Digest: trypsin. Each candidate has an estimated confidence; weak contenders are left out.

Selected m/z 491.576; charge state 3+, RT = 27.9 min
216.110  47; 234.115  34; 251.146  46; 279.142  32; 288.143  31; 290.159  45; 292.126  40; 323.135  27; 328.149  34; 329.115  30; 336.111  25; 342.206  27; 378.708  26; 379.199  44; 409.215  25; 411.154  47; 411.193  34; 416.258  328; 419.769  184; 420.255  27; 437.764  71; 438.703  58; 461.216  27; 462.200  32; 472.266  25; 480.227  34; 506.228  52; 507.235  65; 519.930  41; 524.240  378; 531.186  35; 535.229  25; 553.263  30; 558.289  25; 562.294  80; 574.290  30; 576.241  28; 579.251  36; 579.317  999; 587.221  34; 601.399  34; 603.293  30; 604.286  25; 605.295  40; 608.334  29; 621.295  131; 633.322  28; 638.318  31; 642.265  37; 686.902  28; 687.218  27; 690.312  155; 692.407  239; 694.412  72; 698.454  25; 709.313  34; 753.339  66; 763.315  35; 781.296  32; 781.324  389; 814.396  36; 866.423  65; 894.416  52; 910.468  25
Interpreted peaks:
416.258 → y4
579.317 → y5
290.159 → y5 2+
692.407 → y6
251.146 → b2
409.215 → b4
524.240 → b5
621.295 → b6
781.324 → b7
894.416 → b8
342.206 → y3-NH3
562.294 → y5-NH3
506.228 → b5-H2O
603.293 → b6-H2O
763.315 → b7-H2O
438.703 → b8-H2O 2+
292.126 → int(YGA)
Proposed peptides:
1. LHTGDPC(cam)IYGAIR, near certain
Formula: C64H101N19O19S; Explained intensity: 60%; Residues the ladder does not order: L1-H2, T3-G4, G10-R13